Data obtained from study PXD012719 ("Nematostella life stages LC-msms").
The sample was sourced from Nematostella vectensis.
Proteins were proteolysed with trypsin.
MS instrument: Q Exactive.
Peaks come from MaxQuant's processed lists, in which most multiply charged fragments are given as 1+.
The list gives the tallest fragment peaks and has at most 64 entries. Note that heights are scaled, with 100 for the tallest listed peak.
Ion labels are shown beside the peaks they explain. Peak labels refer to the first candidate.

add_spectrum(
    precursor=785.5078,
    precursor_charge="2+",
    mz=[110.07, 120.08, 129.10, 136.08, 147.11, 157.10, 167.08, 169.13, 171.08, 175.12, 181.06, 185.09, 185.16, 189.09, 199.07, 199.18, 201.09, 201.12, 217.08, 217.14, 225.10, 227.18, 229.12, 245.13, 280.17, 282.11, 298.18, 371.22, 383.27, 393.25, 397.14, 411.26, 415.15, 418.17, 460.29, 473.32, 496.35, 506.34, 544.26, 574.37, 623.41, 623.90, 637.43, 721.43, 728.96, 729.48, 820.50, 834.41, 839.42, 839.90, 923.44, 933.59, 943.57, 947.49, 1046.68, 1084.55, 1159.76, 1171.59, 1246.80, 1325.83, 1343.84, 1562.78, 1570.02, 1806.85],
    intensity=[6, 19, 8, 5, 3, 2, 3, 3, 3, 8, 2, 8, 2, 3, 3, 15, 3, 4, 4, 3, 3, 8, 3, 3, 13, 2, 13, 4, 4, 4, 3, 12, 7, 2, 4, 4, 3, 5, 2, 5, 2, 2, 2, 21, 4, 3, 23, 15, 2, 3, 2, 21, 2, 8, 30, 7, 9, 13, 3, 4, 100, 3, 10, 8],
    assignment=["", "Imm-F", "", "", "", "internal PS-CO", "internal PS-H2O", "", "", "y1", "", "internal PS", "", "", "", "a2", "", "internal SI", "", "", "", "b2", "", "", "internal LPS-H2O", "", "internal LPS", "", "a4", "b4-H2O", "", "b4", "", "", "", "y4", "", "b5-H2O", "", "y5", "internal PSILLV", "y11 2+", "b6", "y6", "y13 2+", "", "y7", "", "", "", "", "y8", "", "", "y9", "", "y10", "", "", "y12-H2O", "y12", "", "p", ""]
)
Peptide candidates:
#1 ILPSILLVFTGLKR	almost certain, 99%
Mods: none
Molecular formula: C76H132N18O17
Precursor mass error: -0.5 ppm
Cleavages seen: 11 of 13
Source protein: Importin N-terminal domain-containing protein (NEMVEDRAFT_v1g177781, A7RH01)
Residues: 825-838
Taxon: Nematostella vectensis
Measured neutral mass: 1569.001 Da
Order not fixed by the main ion series: G11-K13